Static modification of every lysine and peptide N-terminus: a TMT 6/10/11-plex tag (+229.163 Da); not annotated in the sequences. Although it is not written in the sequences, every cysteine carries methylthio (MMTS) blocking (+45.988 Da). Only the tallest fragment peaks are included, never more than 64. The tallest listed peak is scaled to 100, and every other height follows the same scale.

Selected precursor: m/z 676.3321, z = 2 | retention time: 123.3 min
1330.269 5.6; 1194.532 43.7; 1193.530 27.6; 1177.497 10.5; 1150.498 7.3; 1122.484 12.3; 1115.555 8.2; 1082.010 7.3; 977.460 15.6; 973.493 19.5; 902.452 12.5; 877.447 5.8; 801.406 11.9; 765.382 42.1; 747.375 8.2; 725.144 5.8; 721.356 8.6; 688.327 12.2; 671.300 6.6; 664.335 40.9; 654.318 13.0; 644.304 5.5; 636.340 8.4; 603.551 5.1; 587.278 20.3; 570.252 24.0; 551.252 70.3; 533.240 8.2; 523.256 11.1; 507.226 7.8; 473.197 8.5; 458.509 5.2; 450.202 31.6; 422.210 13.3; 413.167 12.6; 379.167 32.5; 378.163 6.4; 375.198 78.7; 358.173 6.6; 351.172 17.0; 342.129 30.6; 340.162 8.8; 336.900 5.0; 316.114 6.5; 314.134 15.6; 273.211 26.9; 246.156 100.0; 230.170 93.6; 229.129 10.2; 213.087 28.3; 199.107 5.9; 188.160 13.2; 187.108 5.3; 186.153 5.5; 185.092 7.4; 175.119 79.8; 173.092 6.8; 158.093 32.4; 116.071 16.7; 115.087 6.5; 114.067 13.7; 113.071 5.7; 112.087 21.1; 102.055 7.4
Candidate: CATITPDEAR
Est. probability: 99%
Mods: only the fixed ones; Theoretical neutral mass: 1350.6475 Da; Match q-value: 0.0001; Stretches of unproven order: P6-D7
Identified fragments: imm(E) = 102.06 | imm(R-NH3) = 112.09 | y1-NH3 = 158.09 | internal AT = 173.09 | y1 = 175.12 | internal PD-CO = 185.09 | internal TP = 199.11 | internal PD = 213.09 | y2-NH3 = 229.13 | whole tag = 230.17 | y2 = 246.16 | internal TPD = 314.13 | internal DEA = 316.11 | internal PDE = 342.13 | a1 = 351.17 | y3-NH3 = 358.17 | y3 = 375.20 | b1 = 379.17 | internal PDEA = 413.17 | a2 = 422.21 | b2 = 450.20 | y4-NH3 = 473.20 | a3 = 523.26 | b3-H2O = 533.24 | b3 = 551.25 | y5-NH3 = 570.25 | y5 = 587.28 | a4 = 636.34 | b4 = 664.34 | y6-NH3 = 671.30 | y6 = 688.33 | b5-H2O = 747.38 | b5 = 765.38 | y7 = 801.41 | y8 = 902.45 | y9 = 973.49 | b7 = 977.46

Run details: Sample species: Oryctolagus cuniculus. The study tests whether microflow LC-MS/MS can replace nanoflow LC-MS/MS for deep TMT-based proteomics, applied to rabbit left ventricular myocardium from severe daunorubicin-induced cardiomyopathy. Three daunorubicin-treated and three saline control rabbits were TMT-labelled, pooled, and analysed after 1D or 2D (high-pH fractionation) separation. Digestion protease: trypsin. The measurements used Q Exactive as the mass spectrometer and HCD for fragmentation.